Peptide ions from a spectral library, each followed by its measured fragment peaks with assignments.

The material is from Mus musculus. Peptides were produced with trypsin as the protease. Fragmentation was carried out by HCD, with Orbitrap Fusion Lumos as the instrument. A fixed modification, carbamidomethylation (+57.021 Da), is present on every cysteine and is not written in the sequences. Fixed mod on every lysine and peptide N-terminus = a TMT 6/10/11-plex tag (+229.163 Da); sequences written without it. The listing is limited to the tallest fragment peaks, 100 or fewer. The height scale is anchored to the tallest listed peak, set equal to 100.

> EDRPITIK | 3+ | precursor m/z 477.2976
120.081 | 17 / 173.150 | 3 / 177.102 | 7 / 178.200 | 15 / 178.207 | 4 / 183.149 | 10 / 186.153 | 3 / 187.144 | 6 / 211.144 | 3 / 212.055 | 3 /
221.160 | 4 / 222.157 | 5 / 230.170 | 54 tag ion / 245.077 | 6 / 245.096 | 3 / 251.066 | 4 / 255.109 | 5 / 269.077 | 10 / 276.653 | 3 / 291.676 | 3 /
300.682 | 5 / 301.677 | 8 / 302.098 | 6 / 312.192 | 4 int. PIT / 315.674 | 15 b3++ / 331.218 | 5 a1 / 336.200 | 3 / 341.689 | 3 / 355.687 | 10 b4-NH3++ / 359.213 | 13 b1 /
370.140 | 3 / 376.276 | 100 y1 / 377.221 | 4 / 388.151 | 10 / 398.232 | 5 / 400.276 | 13 / 406.745 | 7 / 415.287 | 5 / 433.297 | 3 / 447.313 | 26 /
449.253 | 4 / 451.727 | 3 / 457.269 | 4 / 457.616 | 3 / 460.732 | 5 / 462.622 | 6 / 470.313 | 4 y6-NH3++ / 471.266 | 5 b6++ / 471.313 | 15 / 473.256 | 5 /
473.329 | 5 / 474.240 | 27 b2 / 480.272 | 4 / 487.308 | 17 / 489.360 | 30 y2 / 491.267 | 13 / 505.318 | 40 / 513.811 | 6 / 518.350 | 34 / 536.340 | 12 y7++ /
536.814 | 15 / 556.365 | 3 / 570.308 | 5 / 572.360 | 4 / 572.396 | 3 y3-H2O / 585.319 | 9 / 588.319 | 12 / 590.408 | 45 y3 / 600.356 | 34 / 613.314 | 54 b3-NH3 /
616.369 | 5 / 627.869 | 4 / 629.373 | 13 / 630.340 | 3 b3 / 631.434 | 8 / 636.379 | 17 / 636.879 | 36 / 638.384 | 59 / 652.386 | 11 / 671.392 | 21 /
688.419 | 7 / 703.491 | 9 y4 / 709.408 | 14 / 710.365 | 3 b4-NH3 / 742.466 | 3 / 771.456 | 7 / 795.456 | 7 / 799.451 | 28 / 800.544 | 28 y5 / 823.451 | 9 b5-NH3 /
906.488 | 4 / 924.498 | 5 b6-NH3 / 1026.613 | 4 / 1046.592 | 3 / 1102.621 | 4 / 1113.624 | 7 / 1115.622 | 9 / 1117.625 | 6 / 1119.645 | 16 / 1121.638 | 21
Probability correct: 99%